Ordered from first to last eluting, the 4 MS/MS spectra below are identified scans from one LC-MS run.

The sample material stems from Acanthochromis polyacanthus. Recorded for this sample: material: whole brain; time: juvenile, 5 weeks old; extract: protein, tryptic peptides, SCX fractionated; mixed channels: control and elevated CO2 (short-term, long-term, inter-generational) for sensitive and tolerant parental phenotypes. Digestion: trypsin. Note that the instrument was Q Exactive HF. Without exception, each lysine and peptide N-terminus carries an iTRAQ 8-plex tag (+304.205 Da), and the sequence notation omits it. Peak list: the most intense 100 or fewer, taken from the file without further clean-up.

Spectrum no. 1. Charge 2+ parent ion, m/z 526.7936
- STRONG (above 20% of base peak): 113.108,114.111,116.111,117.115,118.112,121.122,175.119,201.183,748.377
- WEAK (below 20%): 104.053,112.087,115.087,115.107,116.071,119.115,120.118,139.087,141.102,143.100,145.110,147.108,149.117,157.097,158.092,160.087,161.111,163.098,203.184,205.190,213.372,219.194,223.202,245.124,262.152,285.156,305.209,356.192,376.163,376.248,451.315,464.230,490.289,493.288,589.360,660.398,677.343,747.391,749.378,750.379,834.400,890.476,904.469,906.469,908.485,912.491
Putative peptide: ANVAMSR (confident, 99%)
Formula: C36[13C]7H77N14[15N]O13S
Precursor neutral mass: 1051.573 Da
Order not shown by the fragments: none
Matched peaks:
175.119 y(1) +R
262.152 y(2) +S
464.230 y(4) +AM
677.343 y(6) +NV
376.248 b(1) +A
490.289 b(2) +N
589.360 b(3) +V
660.398 b(4) +A
158.092 y(1)-NH3
245.124 y(2)-NH3
376.163 y(3)-NH3
285.156 internal-NVA
104.053 immonium M
112.087 immonium R-NH3
113.108 reporter ion
114.111 reporter ion
115.107 reporter ion
116.111 reporter ion
117.115 reporter ion
118.112 reporter ion
119.115 reporter ion
120.118 reporter ion
121.122 reporter ion

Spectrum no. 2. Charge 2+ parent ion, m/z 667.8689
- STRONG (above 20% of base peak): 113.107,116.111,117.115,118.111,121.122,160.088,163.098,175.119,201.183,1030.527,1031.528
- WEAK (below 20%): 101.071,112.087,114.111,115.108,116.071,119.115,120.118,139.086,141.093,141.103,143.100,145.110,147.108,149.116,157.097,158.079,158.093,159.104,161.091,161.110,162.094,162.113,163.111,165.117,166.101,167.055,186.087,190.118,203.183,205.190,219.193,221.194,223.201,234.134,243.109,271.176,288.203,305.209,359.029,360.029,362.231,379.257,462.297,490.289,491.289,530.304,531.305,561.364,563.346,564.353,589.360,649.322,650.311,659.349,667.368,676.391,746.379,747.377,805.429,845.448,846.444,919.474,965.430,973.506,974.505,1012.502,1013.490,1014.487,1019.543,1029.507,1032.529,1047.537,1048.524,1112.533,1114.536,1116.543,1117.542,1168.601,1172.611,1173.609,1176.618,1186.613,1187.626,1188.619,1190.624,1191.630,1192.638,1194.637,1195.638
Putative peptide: GQVSEGGQLR (confident, 99%)
Formula: C48[13C]7H95N18[15N]O19
Precursor neutral mass: 1333.723 Da
Order not shown by the fragments: none
Matched peaks:
175.119 y(1) +R
288.203 y(2) +L
530.304 y(5) +GGQ
659.349 y(6) +E
746.379 y(7) +S
845.448 y(8) +V
973.506 y(9) +Q
362.231 b(1) +G
490.289 b(2) +Q
589.360 b(3) +V
676.391 b(4) +S
805.429 b(5) +E
919.474 b(7) +GG
1047.537 b(8) +Q
158.093 y(1)-NH3
271.176 y(2)-NH3
462.297 a(2)
561.364 a(3)
1019.543 a(8)
243.109 internal-GGQ
101.071 immonium Q
112.087 immonium R-NH3
113.107 reporter ion
114.111 reporter ion
115.108 reporter ion
116.111 reporter ion
117.115 reporter ion
118.111 reporter ion
119.115 reporter ion
120.118 reporter ion
121.122 reporter ion
491.289 b(2) 13C
531.305 y(5) 13C
747.377 y(7) 13C
974.505 y(9) 13C

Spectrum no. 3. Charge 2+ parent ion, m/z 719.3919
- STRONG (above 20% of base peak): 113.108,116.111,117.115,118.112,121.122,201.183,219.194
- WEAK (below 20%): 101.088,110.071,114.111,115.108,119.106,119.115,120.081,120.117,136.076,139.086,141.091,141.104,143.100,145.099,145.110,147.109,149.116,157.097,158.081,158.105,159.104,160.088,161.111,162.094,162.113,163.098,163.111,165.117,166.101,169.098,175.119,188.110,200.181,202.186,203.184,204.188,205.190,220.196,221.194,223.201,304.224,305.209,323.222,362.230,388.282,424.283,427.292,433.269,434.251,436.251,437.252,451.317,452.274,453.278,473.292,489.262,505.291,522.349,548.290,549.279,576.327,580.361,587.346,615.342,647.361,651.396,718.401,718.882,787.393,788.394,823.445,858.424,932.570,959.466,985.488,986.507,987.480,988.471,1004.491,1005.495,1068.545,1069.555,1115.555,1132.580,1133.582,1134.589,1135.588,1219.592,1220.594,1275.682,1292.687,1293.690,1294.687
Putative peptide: FYGDAEK (confident, 99%)
Formula: C52[13C]14H100N14[15N]2O19
Precursor neutral mass: 1436.769 Da
Order not shown by the fragments: G3-D4
Matched peaks:
451.317 y(1) +K
580.361 y(2) +E
651.396 y(3) +A
823.445 y(5) +GD
986.507 y(6) +Y
452.274 b(1) +F
615.342 b(2) +Y
787.393 b(4) +GD
858.424 b(5) +A
987.480 b(6) +E
424.283 a(1)
587.346 a(2)
136.076 immonium Y
305.209 whole tag
113.108 reporter ion
114.111 reporter ion
115.108 reporter ion
116.111 reporter ion
117.115 reporter ion
118.112 reporter ion
119.106 reporter ion
119.115 reporter ion
120.117 reporter ion
121.122 reporter ion
453.278 b(1) 13C
788.394 b(4) 13C

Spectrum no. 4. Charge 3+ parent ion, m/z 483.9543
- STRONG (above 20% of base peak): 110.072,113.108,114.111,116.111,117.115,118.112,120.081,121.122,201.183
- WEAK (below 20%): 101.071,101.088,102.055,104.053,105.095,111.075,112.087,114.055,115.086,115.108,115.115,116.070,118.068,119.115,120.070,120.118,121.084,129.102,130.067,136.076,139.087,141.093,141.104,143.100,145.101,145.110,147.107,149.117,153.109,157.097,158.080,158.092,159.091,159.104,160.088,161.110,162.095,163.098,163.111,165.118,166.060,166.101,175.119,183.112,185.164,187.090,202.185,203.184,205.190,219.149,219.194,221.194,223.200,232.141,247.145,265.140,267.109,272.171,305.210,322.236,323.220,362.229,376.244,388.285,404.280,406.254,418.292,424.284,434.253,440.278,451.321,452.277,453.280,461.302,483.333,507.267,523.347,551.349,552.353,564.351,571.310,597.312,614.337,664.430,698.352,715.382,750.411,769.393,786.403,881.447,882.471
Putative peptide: FVLATGERPR (probable, 90%)
Formula: C58[13C]7H108N19[15N]O17
Source protein: thioredoxin-disulfide reductase (NADPH) (A0A3Q1FSL3)
Precursor neutral mass: 1448.841 Da
Order not shown by the fragments: G6-R8
Matched peaks:
175.119 y(1) +R
272.171 y(2) +P
614.337 y(5) +GER
715.382 y(6) +T
452.277 b(1) +F
551.349 b(2) +V
664.430 b(3) +L
158.092 y(1)-NH3
597.312 y(5)-NH3
698.352 y(6)-NH3
769.393 y(7)-NH3
882.471 y(8)-NH3
424.284 a(1)
523.347 a(2)
102.055 immonium E
112.087 immonium R-NH3
305.210 whole tag
113.108 reporter ion
114.111 reporter ion
115.108 reporter ion
115.115 reporter ion
116.111 reporter ion
117.115 reporter ion
118.112 reporter ion
119.115 reporter ion
120.118 reporter ion
121.122 reporter ion
453.280 b(1) 13C
552.353 b(2) 13C